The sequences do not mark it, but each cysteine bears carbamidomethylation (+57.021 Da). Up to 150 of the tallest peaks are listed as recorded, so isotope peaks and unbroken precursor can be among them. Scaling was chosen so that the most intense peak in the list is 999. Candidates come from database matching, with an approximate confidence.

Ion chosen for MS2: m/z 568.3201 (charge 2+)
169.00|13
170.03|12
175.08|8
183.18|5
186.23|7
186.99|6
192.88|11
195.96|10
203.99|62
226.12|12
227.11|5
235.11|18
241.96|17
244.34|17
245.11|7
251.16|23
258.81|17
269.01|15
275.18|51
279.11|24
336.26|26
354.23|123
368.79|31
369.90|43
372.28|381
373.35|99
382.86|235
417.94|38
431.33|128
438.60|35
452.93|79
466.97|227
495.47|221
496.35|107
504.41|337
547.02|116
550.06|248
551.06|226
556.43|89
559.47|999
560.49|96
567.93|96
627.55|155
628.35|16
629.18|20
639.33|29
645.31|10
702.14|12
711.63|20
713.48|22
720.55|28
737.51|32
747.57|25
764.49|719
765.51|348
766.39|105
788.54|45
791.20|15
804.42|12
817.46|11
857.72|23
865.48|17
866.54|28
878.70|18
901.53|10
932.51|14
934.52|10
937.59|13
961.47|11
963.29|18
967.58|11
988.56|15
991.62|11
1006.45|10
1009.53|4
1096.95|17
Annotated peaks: y_3 = 275.18, y_4 = 372.28, y_9 = 866.54, b_5 = 556.43, b_6 = 627.55, b_7 = 764.49, b_7++ = 382.86, b_8++ = 431.33, b_9++ = 466.97, b_10++ = 495.47, y_4-H2O = 354.23, b_7-NH3 = 747.57, parent-H2O++ = 559.47, y_4 13C = 373.35, b_7 13C = 765.51
Proposed peptide: RLSAQAHPAGK (almost certain, 98%)
Mods: none
Elemental formula: C48H82N18O14
Source protein: Autophagy-related protein 2 homolog A (ATG2A, Q2TAZ0)
Location: 401-411
Species: Homo sapiens
Stretches of unproven order: R1-L2, S3-Q5

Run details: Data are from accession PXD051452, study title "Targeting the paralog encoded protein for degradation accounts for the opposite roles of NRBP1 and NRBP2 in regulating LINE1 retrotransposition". The sample material stems from Homo sapiens. CHAPS lysis, anti-NRBP1/2 or IgG immunoprecipitation on Protein G Dynabeads, 4–12% Bis-Tris gel, in-gel trypsin digestion; nanoLC C18 on LTQ Orbitrap XL (TOP5) or Orbitrap Elite (TOP25), data-dependent acquisition. Experimental condition: strain: MCF-7; material: cells; extract: immunoprecipitate, in-gel trypsin digest. Proteins were digested with trypsin. MS2 resolution: low (0.5 m/z tolerance).